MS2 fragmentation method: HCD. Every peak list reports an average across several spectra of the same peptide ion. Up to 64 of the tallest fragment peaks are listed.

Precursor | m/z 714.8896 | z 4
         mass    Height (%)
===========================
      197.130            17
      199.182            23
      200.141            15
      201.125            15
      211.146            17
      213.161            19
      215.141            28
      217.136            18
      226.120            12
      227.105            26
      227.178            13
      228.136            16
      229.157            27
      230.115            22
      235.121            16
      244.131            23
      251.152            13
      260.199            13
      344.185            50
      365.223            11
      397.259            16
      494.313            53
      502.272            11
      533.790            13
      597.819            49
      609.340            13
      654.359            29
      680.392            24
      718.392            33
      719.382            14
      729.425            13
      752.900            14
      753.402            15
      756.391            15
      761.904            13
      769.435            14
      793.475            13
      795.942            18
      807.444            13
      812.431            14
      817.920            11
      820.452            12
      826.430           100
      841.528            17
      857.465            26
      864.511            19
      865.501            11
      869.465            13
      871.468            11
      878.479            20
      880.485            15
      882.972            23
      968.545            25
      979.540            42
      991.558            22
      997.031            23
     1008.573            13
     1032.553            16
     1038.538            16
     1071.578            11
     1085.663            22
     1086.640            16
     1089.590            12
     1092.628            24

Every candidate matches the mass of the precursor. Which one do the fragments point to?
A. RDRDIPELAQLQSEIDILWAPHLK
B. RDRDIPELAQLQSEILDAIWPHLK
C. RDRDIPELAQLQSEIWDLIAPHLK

B fits best.

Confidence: very strong
Annotation: internal IL-CO = 199.182, internal IP = 211.146, internal PE = 227.105, internal IL = 227.178, internal PH = 235.121, internal HL = 251.152, y2 = 260.199, y3 = 397.259, y4 = 494.313, b9 2+ = 533.790, b10 2+ = 597.819, b11 2+ = 654.359, y5 = 680.392, b12 2+ = 718.392, b13-H2O 2+ = 752.900, b6 = 753.402, b13 2+ = 761.904, y6 = 793.475, b14-NH3 2+ = 817.920, b14 2+ = 826.430, y7 = 864.511, y7 isotope = 865.501, b15 2+ = 882.972, y8 = 979.540, b17 2+ = 997.031, b18 2+ = 1032.553, y9 = 1092.628